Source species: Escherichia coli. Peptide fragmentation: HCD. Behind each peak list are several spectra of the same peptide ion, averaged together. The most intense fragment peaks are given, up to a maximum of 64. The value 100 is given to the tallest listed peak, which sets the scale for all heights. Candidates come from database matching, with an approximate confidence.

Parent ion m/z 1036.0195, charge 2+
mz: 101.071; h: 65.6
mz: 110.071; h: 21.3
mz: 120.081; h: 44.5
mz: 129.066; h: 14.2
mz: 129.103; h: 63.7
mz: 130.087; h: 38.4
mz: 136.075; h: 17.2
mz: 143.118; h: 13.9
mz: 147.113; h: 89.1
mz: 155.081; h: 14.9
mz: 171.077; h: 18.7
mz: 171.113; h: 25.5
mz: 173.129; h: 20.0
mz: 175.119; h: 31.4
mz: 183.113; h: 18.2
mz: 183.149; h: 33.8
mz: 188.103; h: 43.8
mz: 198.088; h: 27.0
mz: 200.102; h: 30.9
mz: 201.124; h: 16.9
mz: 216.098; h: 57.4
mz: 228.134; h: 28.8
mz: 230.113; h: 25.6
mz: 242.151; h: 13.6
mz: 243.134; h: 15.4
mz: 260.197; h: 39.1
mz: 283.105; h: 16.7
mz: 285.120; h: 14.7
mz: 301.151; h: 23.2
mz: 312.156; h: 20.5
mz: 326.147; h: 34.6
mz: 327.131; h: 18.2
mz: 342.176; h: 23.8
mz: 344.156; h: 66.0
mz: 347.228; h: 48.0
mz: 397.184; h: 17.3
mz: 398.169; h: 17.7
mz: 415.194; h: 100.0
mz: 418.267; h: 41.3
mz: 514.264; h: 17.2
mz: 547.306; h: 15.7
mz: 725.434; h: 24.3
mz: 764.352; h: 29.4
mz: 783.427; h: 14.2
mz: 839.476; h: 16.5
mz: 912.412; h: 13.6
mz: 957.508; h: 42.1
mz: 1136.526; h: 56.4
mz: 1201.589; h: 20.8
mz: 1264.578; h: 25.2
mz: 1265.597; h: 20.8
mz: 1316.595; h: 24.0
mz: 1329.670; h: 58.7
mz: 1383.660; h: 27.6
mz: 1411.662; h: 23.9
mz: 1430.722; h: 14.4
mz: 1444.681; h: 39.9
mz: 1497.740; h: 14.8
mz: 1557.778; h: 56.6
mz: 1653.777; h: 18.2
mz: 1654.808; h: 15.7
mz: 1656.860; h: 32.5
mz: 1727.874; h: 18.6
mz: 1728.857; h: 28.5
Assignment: NTQAVLDGSLDQFIEASLK, carrying a sodium ion in place of a proton (+21.982 Da) at an undetermined site
How sure: very strong
Protein's organism: Escherichia coli
Assignments:
Q immonium: 101.071
F immonium: 120.081
y1-H2O: 129.103
y1-NH3: 130.087
int. AV-CO: 143.118
y1: 147.113
int. AV: 171.113
int. SL-CO: 173.129
int. SL-H2O: 183.113
a2: 188.103
b2-H2O: 198.088
int. QA: 200.102
int. SL: 201.124
b2: 216.098
int. TQ: 230.113
int. IE: 243.134
y2: 260.197
int. TQA: 301.151
b3-H2O: 326.147
b3-NH3: 327.131
b3: 344.156
y3: 347.228
b4-H2O: 397.184
b4-NH3: 398.169
b4: 415.194
y4: 418.267
b5: 514.264
y5: 547.306
b11: 1136.526
b12: 1264.578
b12 iso1: 1265.597
y12: 1329.670
a13: 1383.660
b13: 1411.662
y13: 1444.681
y14: 1557.778
b15: 1653.777
y15: 1656.860
y16: 1727.874
y16 iso1: 1728.857